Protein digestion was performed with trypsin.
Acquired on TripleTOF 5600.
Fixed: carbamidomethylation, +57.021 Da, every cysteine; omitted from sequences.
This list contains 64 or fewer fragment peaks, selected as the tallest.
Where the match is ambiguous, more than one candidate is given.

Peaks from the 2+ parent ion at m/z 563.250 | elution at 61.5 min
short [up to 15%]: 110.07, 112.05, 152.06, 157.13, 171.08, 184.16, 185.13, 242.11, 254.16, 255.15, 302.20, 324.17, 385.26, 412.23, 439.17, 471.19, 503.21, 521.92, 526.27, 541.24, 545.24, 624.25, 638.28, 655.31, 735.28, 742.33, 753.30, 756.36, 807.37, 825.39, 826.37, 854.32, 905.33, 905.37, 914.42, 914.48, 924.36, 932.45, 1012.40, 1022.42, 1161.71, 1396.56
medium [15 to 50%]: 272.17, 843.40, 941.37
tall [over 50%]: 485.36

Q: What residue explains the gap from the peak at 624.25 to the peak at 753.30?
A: The residue mass of glutamate (E) is 129.04, which matches the gap of 129.05.

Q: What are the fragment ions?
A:
- y2, 272.17
- y3, 439.17
- y5, 624.25
- y6, 753.30
- y8, 941.37
- y8²⁺, 471.19
- y9, 1012.40
- b2, 185.13
- b8, 854.32
- y2-NH3, 255.15
- y4-H3PO4, 412.23
- y5-H3PO4, 526.27
- y6-H3PO4, 655.31
- y6-H2O, 735.28
- y8-H3PO4, 843.40
- y8-NH3, 924.36
- y9-H3PO4, 914.42
- b8-H3PO4, 756.36
- a2, 157.13

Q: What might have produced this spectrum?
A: LASTENAS[+79.9663]PR [confident]

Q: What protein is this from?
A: Protein MKS1 (MKS1, Q8LGD5), residues 113 to 122 (not unique: other genes encoding it, 4).

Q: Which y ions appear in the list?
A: y2, y3, y5, y6, y8 and y9.

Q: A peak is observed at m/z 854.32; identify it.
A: The ion at m/z 854.32 is b8, corresponding to the first 8 residues (LASTENAS), charge 1+.

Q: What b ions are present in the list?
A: b2 and b8.